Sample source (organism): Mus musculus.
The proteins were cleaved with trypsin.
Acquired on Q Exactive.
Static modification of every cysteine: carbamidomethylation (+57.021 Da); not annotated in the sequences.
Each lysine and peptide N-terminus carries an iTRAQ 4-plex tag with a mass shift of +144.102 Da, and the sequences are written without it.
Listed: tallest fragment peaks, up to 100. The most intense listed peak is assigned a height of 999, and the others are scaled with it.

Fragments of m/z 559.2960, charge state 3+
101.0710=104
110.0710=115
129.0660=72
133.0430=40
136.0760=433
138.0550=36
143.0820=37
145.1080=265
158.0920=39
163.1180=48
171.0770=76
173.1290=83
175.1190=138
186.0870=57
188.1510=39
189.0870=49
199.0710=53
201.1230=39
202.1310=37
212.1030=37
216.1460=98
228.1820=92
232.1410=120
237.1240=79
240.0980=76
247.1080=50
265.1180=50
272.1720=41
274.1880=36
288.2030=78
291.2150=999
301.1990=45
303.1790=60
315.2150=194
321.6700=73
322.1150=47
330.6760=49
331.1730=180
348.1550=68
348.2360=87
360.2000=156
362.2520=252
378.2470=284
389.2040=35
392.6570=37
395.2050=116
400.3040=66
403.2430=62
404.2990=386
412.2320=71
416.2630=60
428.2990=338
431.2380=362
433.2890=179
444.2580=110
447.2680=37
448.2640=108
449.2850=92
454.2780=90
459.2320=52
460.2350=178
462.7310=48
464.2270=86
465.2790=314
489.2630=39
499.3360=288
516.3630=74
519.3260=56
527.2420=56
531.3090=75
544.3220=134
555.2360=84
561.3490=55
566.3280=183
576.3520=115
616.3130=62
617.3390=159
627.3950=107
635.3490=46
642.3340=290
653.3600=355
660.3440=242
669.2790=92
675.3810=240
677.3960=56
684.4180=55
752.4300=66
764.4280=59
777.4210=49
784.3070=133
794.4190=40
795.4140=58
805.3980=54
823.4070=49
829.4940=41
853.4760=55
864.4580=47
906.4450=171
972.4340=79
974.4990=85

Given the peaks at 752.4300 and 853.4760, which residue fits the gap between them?
The interval measures 101.0460 and matches threonine (T), residue mass 101.0477.

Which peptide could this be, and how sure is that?
  SQAQTYTVSTSSK (prob. 0.99)

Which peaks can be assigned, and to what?
Q immonium at 101.07, Y immonium at 136.08, tag ion at 145.11, b1 at 232.14, y1-NH3 at 274.19, y1 at 291.22, b2 at 360.20, y2 at 378.25, internal TVST at 389.20, a3 at 403.24, b3 at 431.24, y3-H2O at 447.27, y3 at 465.28, y4 at 566.33, y5-H2O at 635.35, b5-H2O at 642.33, y5 at 653.36, b5 at 660.34, y6 at 752.43, a6 at 795.41, b6-H2O at 805.40, b6 at 823.41, y7 at 853.48, b7-H2O at 906.45

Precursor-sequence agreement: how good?
Error -0.4 ppm vs. calculated m/z 559.2962.

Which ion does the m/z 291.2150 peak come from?
The peak at m/z 291.2150 is y1: the last residue (K), charge 1+.